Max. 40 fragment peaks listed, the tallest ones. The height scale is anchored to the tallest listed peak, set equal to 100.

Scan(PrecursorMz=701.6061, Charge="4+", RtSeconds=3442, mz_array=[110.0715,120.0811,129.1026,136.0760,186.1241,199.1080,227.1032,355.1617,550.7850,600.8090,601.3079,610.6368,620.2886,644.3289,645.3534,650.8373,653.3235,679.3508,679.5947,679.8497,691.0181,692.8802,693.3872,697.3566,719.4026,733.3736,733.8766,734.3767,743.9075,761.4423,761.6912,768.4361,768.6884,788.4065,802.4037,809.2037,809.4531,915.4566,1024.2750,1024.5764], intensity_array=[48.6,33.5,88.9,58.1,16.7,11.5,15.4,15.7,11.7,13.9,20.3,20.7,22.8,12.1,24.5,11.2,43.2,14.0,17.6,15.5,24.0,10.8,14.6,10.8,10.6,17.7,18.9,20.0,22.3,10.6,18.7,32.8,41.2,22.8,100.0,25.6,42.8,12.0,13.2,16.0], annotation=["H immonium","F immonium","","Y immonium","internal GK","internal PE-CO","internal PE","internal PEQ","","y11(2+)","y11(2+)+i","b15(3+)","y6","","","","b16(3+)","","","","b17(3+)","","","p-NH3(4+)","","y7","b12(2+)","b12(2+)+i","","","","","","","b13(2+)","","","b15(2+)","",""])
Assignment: DEVRTGTYRQLFHPEQLITGKEDA
Posterior probability: 0.90
Matched intensity: 52%
Cleavages seen: 6 of 23
Order not shown by the fragments: D1-F12, P14-E15, T19-A24

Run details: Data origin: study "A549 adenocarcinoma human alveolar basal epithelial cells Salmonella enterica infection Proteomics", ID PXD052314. The study's record names Escherichia coli and Homo sapiens. Measurement was carried out with no protease digestion. Fragmentation was carried out by HCD, with Orbitrap Exploris 480 as the instrument.